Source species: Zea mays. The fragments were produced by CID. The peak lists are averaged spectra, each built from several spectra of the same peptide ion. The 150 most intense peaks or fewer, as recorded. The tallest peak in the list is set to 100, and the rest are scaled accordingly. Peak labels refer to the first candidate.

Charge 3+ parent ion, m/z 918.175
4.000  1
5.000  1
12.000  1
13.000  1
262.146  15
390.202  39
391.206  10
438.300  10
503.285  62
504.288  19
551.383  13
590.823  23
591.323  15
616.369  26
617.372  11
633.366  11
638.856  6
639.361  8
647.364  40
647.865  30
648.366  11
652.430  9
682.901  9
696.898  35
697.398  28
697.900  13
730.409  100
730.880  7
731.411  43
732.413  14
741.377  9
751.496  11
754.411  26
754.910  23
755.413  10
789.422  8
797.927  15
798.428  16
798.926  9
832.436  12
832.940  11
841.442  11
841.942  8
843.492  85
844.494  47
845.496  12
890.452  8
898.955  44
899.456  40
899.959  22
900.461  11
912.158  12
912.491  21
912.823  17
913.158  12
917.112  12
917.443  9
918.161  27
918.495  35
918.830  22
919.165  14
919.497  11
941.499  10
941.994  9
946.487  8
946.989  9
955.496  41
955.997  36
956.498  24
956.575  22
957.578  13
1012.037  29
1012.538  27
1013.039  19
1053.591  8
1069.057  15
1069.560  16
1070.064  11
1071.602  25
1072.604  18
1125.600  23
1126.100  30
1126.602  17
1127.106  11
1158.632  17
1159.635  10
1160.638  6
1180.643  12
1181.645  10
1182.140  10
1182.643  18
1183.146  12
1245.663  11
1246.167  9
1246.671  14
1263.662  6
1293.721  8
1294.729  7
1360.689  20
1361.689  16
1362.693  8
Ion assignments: 730.41 (y6); 843.49 (y7); 503.29 (y4); 844.49 (y7 13C); 898.96 (b17++); 731.41 (y6 13C); 955.50 (b18++); 899.46 (b17++ 13C); 647.36 (b12++); 390.20 (y3); 956.00 (b18++ 13C); 696.90 (b13++); 918.50 (parent+++ 13C); 647.87 (b12++ 13C); 1126.10 (b21++ 13C); 1012.04 (b19++); 697.40 (b13++ 13C); 918.16 (parent+++); 1012.54 (b19++ 13C); 616.37 (y5); 754.41 (b14++); 1071.60 (y9); 956.50 (b18++ 13C2); 1125.60 (b21++); 590.82 (b11++); 754.91 (b14++ 13C); 918.83 (parent+++ 13C2); 899.96 (b17++ 13C2); 956.58 (y8); 912.49 (parent-H2O+++ 13C); 1360.69 (y12); 1013.04 (b19++ 13C2); 504.29 (y4 13C); 1072.60 (y9 13C); 912.82 (parent-H2O+++ 13C2); 1158.63 (y10); 1126.60 (b21++ 13C2); 798.43 (b15++ 13C); 1361.69 (y12 13C); 1069.56 (b20++ 13C); 1069.06 (b20++); 797.93 (b15++); 262.15 (y2); 591.32 (b11++ 13C); 919.17 (parent+++ 13C3); 732.41 (y6 13C2); 1246.67 (y11 13C); 697.90 (b13++ 13C2); 551.38 (b5); 957.58 (y8 13C); 845.50 (y7 13C2); 913.16 (parent-H2O+++ 13C3); 1180.64 (b11); 832.44 (b16-H2O++); 912.16 (parent-H2O+++); 841.44 (b16++); 832.94 (b16-H2O++ 13C); 751.50 (b7); 900.46 (b17++ 13C3); 1245.66 (y11); 648.37 (b12++ 13C2); 617.37 (y5 13C); 1070.06 (b20++ 13C2); 1127.11 (b21++ 13C3); 1181.65 (b11 13C); 755.41 (b14++ 13C2); 1159.64 (y10 13C); 438.30 (b4); 391.21 (y3 13C); 652.43 (b6); 798.93 (b15++ 13C2); 946.99 (b18-H2O++ 13C); 946.49 (b18-H2O++); 1053.59 (y9-H2O); 1293.72 (b12); 841.94 (b16++ 13C); 1362.69 (y12 13C2); 639.36 (int(PILTVD)); 1294.73 (b12 13C); 638.86 (b12-NH3++); 1160.64 (y10 13C2)
ID: KVPILTVDGEQLVDSSDIINILQSR
P(correct): 99%
Calculated mass: 2751.5018 Da
Matched intensity: 91%
Backbone bonds with an ion: 17 of 24